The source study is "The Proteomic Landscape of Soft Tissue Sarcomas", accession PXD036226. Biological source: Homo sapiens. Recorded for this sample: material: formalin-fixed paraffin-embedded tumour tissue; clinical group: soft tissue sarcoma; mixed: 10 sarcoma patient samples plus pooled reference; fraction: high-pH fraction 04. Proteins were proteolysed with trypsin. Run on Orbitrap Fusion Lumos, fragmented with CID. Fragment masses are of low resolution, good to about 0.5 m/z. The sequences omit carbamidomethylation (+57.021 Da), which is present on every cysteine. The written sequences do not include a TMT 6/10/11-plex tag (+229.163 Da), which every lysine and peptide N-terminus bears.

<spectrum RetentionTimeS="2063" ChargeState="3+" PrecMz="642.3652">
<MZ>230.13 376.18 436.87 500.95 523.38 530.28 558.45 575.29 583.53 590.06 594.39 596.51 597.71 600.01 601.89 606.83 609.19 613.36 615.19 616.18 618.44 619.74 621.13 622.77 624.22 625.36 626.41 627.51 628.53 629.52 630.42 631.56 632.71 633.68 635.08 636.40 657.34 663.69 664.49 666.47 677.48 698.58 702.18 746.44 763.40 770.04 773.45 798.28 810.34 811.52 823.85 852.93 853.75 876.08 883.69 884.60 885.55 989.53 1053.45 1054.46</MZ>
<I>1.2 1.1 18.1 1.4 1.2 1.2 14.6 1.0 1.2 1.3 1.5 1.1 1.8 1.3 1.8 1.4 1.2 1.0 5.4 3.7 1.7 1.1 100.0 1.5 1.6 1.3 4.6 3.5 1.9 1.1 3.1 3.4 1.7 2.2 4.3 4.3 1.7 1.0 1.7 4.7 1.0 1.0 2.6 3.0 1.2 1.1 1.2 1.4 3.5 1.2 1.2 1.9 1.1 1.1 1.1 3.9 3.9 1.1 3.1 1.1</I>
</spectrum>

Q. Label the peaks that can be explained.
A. b4 2+ at 436.87 | b6 2+ at 558.45 | precursor-H2O 3+ at 636.40 | b8 2+ at 666.47 | b9 2+ at 702.18 | y5 at 810.34 | y5 iso1 at 811.52 | y7 at 1053.45 | y7 iso1 at 1054.46

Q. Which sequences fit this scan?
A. VKADQDSEAM(+15.99)K [near certain, 99%]

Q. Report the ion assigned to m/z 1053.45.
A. m/z 1053.45 = y7; the last 7 residues (QDSEAMK), charge 1+.

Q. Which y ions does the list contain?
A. y5 and y7.